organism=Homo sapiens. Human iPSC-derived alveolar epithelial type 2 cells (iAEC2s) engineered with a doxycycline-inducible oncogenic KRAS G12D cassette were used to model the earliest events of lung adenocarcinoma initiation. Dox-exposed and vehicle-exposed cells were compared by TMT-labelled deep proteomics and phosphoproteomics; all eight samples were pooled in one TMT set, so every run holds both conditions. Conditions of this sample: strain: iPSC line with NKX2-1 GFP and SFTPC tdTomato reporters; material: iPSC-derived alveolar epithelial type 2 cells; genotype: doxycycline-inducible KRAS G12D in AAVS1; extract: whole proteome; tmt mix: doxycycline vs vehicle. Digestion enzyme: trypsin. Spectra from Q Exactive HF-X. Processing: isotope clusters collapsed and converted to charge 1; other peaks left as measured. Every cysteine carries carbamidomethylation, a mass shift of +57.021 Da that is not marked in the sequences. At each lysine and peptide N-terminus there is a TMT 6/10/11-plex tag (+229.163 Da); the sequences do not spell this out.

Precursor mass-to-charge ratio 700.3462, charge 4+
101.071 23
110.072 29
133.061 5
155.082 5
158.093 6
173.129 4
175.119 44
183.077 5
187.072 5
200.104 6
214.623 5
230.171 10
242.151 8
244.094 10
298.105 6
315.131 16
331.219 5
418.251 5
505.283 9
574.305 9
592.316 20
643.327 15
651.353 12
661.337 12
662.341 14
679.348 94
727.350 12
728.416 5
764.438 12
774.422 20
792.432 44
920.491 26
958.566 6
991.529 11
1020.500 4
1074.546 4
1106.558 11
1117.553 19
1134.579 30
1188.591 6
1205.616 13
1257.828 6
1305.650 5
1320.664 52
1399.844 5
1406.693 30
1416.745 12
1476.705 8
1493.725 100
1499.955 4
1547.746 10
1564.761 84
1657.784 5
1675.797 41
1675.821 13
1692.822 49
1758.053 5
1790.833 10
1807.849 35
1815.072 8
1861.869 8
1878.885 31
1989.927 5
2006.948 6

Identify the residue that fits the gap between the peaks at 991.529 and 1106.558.
Here the gap is 115.029, a match for aspartate (D) with its residue mass of 115.027.

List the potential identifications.
TSSSSLQADQASSNAPGPRPSSGSHR
Confidence: 0.99

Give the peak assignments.
immonium Q = 101.071, immonium H = 110.072, internal PG = 155.082, y1-NH3 = 158.093, y1 = 175.119, internal AD = 187.072, internal QA = 200.104, tag ion = 230.171, internal LQ = 242.151, internal DQ = 244.094, internal QAD = 315.131, b1 = 331.219, b2 = 418.251, b3 = 505.283, b4-H2O = 574.305, b4 = 592.316, a5 = 651.353, b5-H2O = 661.337, b5 = 679.348, y7 = 727.350, a6 = 764.438, b6-H2O = 774.422, b6 = 792.432, b7 = 920.491, b8 = 991.529, y10-NH3 = 1020.500, b9 = 1106.558, y11-NH3 = 1117.553, y11 = 1134.579, y12-NH3 = 1188.591, y12 = 1205.616, b11 = 1305.650, y14 = 1406.693, y15-NH3 = 1476.705, y15 = 1493.725, y16-NH3 = 1547.746, y16 = 1564.761, y17-NH3 = 1675.797, y17 = 1692.822, y18-NH3 = 1790.833, y18 = 1807.849, y19-NH3 = 1861.869, y19 = 1878.885, y20-NH3 = 1989.927, y20 = 2006.948

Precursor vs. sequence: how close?
The computed m/z is 700.3458; the error is therefore +0.5 ppm.

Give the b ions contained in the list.
b1, b2, b3, b4, b5, b6, b7, b8, b9 and b11.

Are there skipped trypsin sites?
No.